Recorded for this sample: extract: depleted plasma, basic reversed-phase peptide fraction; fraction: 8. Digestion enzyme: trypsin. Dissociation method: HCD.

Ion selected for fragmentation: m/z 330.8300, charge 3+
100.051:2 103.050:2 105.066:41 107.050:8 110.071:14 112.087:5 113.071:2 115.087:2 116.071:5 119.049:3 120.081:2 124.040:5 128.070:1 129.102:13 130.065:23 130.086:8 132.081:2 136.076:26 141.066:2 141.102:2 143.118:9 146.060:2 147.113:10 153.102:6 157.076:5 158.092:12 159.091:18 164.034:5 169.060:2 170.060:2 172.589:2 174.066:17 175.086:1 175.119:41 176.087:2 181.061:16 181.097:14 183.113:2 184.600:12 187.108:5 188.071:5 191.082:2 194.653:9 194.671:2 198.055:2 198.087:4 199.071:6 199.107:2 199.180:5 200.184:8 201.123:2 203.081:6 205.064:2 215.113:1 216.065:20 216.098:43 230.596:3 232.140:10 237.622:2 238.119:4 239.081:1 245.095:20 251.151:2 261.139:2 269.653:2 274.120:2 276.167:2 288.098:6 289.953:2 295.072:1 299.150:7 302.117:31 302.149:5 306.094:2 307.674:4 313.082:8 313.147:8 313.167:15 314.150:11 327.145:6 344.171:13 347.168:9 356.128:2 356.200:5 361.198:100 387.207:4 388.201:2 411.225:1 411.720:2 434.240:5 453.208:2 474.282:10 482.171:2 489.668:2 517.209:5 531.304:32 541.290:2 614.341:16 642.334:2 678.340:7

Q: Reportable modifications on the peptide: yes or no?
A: Affirmative: oxidation on M4.

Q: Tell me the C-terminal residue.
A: Arginine, symbol R.

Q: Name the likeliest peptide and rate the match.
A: SQPM[Oxidation]GLWR
Confidence in the match: fairly high, 90%
Other contenders: -

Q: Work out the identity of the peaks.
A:
175.12 → y1
361.20 → y2
474.28 → y3
531.30 → y4
678.34 → y5
388.20 → y6^2+
216.10 → b2
313.15 → b3
517.21 → b5
158.09 → y1-NH3
344.17 → y2-NH3
172.59 → y2-NH3^2+
614.34 → y5-CH4SO
356.20 → y6-CH4SO^2+
198.09 → b2-H2O
199.07 → b2-NH3
453.21 → b5-CH4SO
302.12 → internal PM[Oxidation]G
112.09 → immonium R-NH3
159.09 → immonium W

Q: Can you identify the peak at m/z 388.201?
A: That's y6^2+ at m/z 388.201, in other words the last 6 residues (PMGLWR), charge 2+.